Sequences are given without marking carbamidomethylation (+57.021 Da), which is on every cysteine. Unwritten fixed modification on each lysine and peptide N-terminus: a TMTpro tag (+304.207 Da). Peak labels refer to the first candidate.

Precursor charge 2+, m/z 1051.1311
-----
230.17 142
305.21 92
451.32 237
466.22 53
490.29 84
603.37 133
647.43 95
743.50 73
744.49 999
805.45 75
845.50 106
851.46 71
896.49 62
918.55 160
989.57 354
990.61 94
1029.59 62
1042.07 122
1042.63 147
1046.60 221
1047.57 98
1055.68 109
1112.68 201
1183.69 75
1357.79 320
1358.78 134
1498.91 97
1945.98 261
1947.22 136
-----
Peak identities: 451.32 y1 +K, 647.43 y3 +PV, 744.49 y4 +P, 1055.68 y7 +PLT, 1112.68 y8 +G, 1498.91 y12, 490.29 b2 +NA, 603.37 b3 +L, 805.45 b5 +TT, 918.55 b6 +L, 1046.60 b8 +AG, 1357.79 b11 +PLT, 1029.59 b8-17, 1042.63 p-17^2, 305.21 cleaved tag
First choice: NALTTLAGPLTPPVK
Posterior probability: 0.99
Chemical formula: C84[13C]14H167N19[15N]4O26
Calculated monoisotopic mass: 2100.2804 Da
Error: -15.6 ppm
Share of listed intensity explained: 63%
Bonds covered: 9 of 14
Residues the ladder does not order: N1-A2, P9-T11, P13-V14

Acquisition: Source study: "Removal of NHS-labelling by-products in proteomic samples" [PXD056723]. Species listed for the study: Homo sapiens and Bos taurus. The study develops a post-labelling treatment to reverse over-labelling of serine, threonine and tyrosine residues by NHS-ester isobaric (TMT) reagents, aiming to improve identification and quantitation. A BSA/casein digest was treated with methanol, ammonium hydroxide, hydroxylamine or methylamine, and TMTpro-labelled Expi293 human cell peptides were quenched with Tris, hydroxylamine or methylamine, then pooled and phospho-enriched to test compatibility with phosphopeptides. Proteolysis was carried out with trypsin. Instrument: Orbitrap Ascend, HCD.